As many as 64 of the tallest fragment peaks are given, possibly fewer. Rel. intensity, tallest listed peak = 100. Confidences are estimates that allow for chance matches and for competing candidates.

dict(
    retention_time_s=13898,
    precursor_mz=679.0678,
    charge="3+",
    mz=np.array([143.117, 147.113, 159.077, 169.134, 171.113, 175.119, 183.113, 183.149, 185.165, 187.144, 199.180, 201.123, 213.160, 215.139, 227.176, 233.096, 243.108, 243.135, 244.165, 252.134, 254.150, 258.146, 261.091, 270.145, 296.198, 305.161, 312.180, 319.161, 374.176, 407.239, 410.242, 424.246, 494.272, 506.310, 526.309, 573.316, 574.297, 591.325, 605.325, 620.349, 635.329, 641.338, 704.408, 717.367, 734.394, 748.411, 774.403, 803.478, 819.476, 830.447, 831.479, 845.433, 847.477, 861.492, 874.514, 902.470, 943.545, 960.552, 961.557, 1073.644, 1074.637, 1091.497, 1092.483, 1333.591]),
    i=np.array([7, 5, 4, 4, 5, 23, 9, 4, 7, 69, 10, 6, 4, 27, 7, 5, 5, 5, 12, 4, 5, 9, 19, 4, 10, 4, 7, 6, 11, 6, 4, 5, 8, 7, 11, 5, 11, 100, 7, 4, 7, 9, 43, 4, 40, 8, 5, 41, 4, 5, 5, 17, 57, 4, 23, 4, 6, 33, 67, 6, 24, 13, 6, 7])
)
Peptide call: VLGHVNNILISAVLPTAFR via the M+1 peak
Conf.: 0.90
Other contenders: nothing close
Modified residues: none; Backbone bonds with an ion: 14 of 18; Protein's organism: Homo sapiens; Order not fixed by the main ion series: V1-L2, G3-H4, T16-F18
Labelled peaks: y5 591.325 | y9 961.557 | b8 847.477 | y6 704.408 | y7 803.478 | b7 734.394 | b9 960.552 | y10 1074.637 | y1 175.119 | y8 874.514 | y5-NH3 574.297 | internal IL-CO 199.180 | internal SAV 258.146 | internal IS-H2O 183.113 | y4 494.272 | internal LG-CO 143.117 | internal IL 227.176 | b5 506.310 | a2 185.165 | b9-NH3 943.545 | b10 1073.644 | b4 407.239 | internal IS 201.123 | y5-H2O 573.316 | internal LG 171.113 | b8++ 424.246 | b8-NH3 830.447 | b7-NH3 717.367 | internal SA 159.077 | b6 620.349 | internal PTA 270.145 | b2 213.160 | y2-NH3 305.161 | internal PTA-H2O 252.134

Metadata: Sample source (organism): Homo sapiens. Conditions of this sample: material: cell line; strain: OVKATE. Protein cleavage by trypsin. Tandem mass spectra were obtained by HCD.